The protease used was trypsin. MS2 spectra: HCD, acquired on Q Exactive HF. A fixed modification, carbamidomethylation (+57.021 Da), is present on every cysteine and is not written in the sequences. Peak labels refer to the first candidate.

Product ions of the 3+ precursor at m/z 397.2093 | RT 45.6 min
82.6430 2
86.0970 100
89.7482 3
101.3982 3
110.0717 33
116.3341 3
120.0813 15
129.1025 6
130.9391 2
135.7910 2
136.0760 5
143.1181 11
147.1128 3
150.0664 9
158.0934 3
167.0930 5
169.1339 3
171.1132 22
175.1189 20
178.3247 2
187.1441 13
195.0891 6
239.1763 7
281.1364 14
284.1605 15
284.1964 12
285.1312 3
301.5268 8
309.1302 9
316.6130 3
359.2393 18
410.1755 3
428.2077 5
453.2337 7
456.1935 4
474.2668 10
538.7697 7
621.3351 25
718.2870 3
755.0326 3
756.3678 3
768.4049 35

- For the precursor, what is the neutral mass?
  1188.606 Da, from (m/z − 1.00728) × 3.

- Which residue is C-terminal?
  It is arginine (R).

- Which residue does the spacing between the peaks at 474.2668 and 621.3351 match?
  A residue mass of 147.0684, that of phenylalanine (F), matches the observed gap of 147.0683.

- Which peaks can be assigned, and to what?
  y1 +R at 175.1189, y3 +AL at 359.2393, y4 +D at 474.2668, y5 +F at 621.3351, y6 +F at 768.4049, y7++ +H at 453.2337, y10++ +GGG at 538.7697, b2 +LG at 171.1132, y1-NH3 at 158.0934, a2 at 143.1181, internal GH-CO at 167.0930, internal GH at 195.0891, internal GGGH at 309.1302, imm. L/I at 86.0970, imm. H at 110.0717, imm. F at 120.0813

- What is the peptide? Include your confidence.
  1) LGGGHFFDALR [confident]

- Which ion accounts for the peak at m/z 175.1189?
  mz=175.1189; ion=y1; description=the last residue (R), charge 1+